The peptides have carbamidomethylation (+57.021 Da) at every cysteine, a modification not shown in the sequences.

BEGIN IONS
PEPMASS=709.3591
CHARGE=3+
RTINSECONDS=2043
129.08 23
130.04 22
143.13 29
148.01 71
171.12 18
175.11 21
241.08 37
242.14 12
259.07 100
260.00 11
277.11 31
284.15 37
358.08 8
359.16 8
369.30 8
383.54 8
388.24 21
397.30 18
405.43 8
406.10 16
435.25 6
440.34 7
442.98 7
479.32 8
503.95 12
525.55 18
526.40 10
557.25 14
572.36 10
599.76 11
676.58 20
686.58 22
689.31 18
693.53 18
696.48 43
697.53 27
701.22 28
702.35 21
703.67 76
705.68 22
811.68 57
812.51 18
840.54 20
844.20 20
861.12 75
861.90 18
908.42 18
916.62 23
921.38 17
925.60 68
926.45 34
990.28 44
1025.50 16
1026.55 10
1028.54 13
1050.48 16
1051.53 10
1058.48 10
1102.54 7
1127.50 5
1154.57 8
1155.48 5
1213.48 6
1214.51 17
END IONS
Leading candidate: GILLKGNPQEGKQEEVEEE
Est. probability: 0.99
PTMs: none; Precursor mass error: +0.7 ppm; Bonds covered: 10 of 18; Species: Mus musculus; Precursor neutral mass: 2125.055 Da
Assignments: 143.13 a2; 148.01 y1; 171.12 b2; 259.07 y2-H2O; 277.11 y2; 284.15 b3; 369.30 a4; 397.30 b4; 406.10 y3; 525.55 b5 or b10 2+; 696.48 b7; 703.67 precursor-H2O 3+; 811.68 b15 2+; 861.12 b16 2+; 916.62 b17-H2O 2+; 921.38 b9; 925.60 b17 2+; 990.28 b18 2+; 1050.48 b10; 1051.53 b10 13C

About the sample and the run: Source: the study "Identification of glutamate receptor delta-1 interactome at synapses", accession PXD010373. Sample origin: Mus musculus. Sample conditions: strain: Swiss; material: brain synaptic membrane fraction; time: postnatal day 15; extract: immunoprecipitation, on-bead tryptic digest. The proteins were cleaved with trypsin. For these measurements the instrument was Orbitrap Fusion Lumos and fragmentation was done by HCD. Low-resolution MS/MS; allow 0.5 m/z on fragment masses.